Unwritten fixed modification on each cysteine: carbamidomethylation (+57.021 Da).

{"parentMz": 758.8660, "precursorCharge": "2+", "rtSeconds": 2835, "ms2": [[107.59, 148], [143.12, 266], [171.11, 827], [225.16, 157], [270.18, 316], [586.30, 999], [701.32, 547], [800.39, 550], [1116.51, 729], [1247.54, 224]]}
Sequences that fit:
1. VAVMGCVVN[Deamidated]GPGEAR (probable)
Modifications: deamidation on N9; Elemental formula: C62H105N19O21S2; Calculated monoisotopic mass: 1515.7174 Da; Precursor mass error: +0.0 ppm; Bonds covered: 6 of 14; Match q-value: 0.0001; Measured neutral mass: 1515.717 Da; Residues the ladder does not order: V1-A2, G5-V7, G10-R15
Fragment annotation: 586.30 y6, 701.32 y7, 800.39 y8, 1116.51 y11, 1247.54 y12, 171.11 b2, 270.18 b3, 143.12 a2

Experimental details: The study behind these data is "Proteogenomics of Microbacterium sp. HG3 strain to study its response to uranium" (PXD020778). This one is from Microbacterium sp. Cleaved with trypsin. Instrument = Q Exactive HF.